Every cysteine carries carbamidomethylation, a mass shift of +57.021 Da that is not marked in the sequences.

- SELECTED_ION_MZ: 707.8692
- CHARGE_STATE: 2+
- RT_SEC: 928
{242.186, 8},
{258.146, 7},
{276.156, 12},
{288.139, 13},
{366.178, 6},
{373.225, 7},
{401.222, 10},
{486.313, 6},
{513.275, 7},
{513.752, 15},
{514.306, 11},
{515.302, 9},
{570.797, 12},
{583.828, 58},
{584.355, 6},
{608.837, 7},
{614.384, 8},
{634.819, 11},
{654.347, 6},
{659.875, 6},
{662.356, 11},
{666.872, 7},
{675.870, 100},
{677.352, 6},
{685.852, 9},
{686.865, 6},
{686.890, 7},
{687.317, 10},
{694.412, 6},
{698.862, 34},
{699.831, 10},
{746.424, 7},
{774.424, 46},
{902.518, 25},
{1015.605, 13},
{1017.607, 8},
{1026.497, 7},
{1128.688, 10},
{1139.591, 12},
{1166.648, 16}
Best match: M[Oxidation]TPGQRPELIEK
Confidence: high
Calculated mass: 1413.7286 Da
Share of listed intensity explained: 49%
Bond coverage: 5 of 11
Precursor neutral mass: 1413.724 Da
Identified fragments: 276.156 = y2 | 1166.648 = y10 | 583.828 = y10++ | 687.317 = b6 | 1026.497 = b9 | 513.752 = b9++ | 1139.591 = b10 | 634.819 = b11++ | 258.146 = y2-H2O | 675.870 = precursor-CH4SO++ | 698.862 = precursor-H2O++

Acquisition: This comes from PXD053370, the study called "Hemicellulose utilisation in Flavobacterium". The sample originates from Flavobacterium sp. F52. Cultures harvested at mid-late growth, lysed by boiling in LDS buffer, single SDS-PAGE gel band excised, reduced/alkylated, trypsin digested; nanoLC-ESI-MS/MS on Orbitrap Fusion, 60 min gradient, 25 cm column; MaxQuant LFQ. The sample: strain: DSM2064 (UW101); material: whole cells; medium: minimal A medium with xyloglucan. The digesting enzyme was trypsin. Acquisition instrument: Orbitrap Fusion.